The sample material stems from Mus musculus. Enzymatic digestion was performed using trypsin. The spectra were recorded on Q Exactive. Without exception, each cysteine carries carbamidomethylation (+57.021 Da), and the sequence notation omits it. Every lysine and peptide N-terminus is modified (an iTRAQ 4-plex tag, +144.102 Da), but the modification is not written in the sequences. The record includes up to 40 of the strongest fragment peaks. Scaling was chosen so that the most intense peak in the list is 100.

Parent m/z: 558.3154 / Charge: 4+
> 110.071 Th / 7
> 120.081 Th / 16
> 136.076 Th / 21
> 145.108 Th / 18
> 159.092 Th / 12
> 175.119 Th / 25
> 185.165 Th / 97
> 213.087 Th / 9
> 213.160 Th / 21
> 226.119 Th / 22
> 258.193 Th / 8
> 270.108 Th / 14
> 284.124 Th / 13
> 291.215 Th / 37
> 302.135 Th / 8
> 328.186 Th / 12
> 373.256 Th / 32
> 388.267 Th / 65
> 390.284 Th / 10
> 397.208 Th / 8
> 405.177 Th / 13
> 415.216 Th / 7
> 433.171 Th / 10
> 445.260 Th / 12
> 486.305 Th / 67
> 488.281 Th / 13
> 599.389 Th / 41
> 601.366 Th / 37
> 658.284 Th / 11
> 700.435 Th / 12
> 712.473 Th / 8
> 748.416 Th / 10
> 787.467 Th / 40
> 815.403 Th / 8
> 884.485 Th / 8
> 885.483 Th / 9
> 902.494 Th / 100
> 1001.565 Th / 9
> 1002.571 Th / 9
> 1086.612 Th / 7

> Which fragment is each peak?
y1 +K (291.215) | y2 +P (388.267) | y5 +SCL (748.416) | y8 +PQI (1086.612) | b1 +I (258.193) | b3 +ID (486.305) | b4 +L (599.389) | b5 +I (712.473) | int(PDG) (270.108) | int(PDGY) (433.171) | int(PDGYPQ) (658.284) | Imm-Y (136.076) | intact tag (145.108)

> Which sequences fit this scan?
IIDLIPDGYPQISCLPK (high, 99%)

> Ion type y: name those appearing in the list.
y1, y2, y5 and y8.

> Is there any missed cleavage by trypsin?
No, none.

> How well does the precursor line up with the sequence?
Computed m/z 558.3153, giving +0.1 ppm error.

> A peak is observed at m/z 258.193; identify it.
The ion observed at m/z 258.193 is b1. It represents the first residue (I), charge 1+.